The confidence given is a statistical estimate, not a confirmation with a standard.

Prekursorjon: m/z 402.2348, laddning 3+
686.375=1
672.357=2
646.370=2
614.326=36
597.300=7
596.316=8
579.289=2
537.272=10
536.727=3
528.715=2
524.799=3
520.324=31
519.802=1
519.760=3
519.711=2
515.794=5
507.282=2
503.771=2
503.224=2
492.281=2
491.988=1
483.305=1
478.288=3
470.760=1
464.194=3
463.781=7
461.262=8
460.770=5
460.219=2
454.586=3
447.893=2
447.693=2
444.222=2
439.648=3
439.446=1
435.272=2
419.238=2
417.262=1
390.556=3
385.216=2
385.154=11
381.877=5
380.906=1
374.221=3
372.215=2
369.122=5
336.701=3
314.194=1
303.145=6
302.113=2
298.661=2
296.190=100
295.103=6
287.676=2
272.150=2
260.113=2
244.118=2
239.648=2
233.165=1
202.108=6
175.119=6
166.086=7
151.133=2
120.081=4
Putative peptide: QRLTDIFRR
Confidence in the match: 99%
Formula: C52H89N19O14
Mass error: -0.9 ppm
Backbone bonds with an ion: 4 of 8
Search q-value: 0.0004
From protein: Programmed cell death protein 6 (PDCD6, O75340)
Protein's organism: Homo sapiens
Neutral mass: 1203.683 Da
Peak assignments: 175.119 is y1+ +R; 478.288 is y3+ +FR; 239.648 is y3++; 296.190 is y4++ +I; 460.770 is y7++ +LTD; 614.326 is b5+; 515.794 is b8++ +IFR; 314.194 is y2-NH3+; 461.262 is y3-NH3+; 287.676 is y4-NH3++; 596.316 is b5-H2O+; 597.300 is b5-NH3+; 298.661 is b5-H2O++; 507.282 is b8-NH3++; 417.262 is internal-IFR; 120.081 is F immonium

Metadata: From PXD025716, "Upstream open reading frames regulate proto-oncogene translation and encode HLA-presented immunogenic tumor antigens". Organism: Homo sapiens. Sample details: material: CD34-enriched hematopoietic progenitor cells from mobilized blood; clinical group: benign (no hematological malignancy); extract: HLA class I peptides (W6/32 immunoaffinity); method: nano-LC-MS/MS, Orbitrap Fusion Lumos, CID, positive. No protease was used to prepare these peptides. Spectra were acquired by CID fragmentation.